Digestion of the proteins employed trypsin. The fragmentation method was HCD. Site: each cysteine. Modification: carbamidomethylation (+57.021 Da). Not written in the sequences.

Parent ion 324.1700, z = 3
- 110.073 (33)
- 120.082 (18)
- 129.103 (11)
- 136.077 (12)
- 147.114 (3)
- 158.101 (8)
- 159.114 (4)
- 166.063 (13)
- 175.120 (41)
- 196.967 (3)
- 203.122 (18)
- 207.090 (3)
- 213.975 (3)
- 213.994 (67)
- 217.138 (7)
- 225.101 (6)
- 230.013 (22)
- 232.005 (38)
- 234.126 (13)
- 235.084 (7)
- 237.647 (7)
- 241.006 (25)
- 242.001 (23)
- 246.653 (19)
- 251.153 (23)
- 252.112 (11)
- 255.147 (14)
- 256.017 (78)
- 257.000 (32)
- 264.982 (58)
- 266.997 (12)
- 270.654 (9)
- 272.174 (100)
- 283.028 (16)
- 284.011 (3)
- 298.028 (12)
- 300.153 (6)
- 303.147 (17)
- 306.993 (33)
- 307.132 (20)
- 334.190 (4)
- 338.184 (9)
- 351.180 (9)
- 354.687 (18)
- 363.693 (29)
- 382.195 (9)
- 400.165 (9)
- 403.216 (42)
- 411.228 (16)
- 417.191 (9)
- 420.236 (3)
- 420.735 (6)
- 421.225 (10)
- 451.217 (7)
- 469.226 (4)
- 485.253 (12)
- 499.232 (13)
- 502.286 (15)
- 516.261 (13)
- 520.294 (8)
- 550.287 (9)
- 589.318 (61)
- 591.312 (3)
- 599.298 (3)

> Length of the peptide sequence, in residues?
Residues: 8.

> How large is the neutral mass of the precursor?
969.488 Da, the result of (m/z minus 1.00728) times 3.

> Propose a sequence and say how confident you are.
* MIHSVMPR, good, 90%

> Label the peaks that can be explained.
175.120 y1
272.174 y2
403.216 y3
502.286 y4
589.318 y5
363.693 y6++
420.236 y7++
382.195 b3
469.226 b4
255.147 y2-NH3
354.687 y6-H2O++
411.228 y7-H2O++
451.217 b4-H2O
550.287 b5-H2O
217.138 a2
338.184 int(IHS)
110.073 imm. H

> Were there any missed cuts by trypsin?
No, none.

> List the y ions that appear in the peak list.
y1, y2, y3, y4, y5, y6 and y7.

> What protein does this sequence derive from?
Adenylate cyclase type 9 (ADCY9, O60503), residues 333 to 340.

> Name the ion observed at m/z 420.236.
The peak at m/z 420.236 comes from y7++, that is, the last 7 residues (IHSVMPR), charge 2+.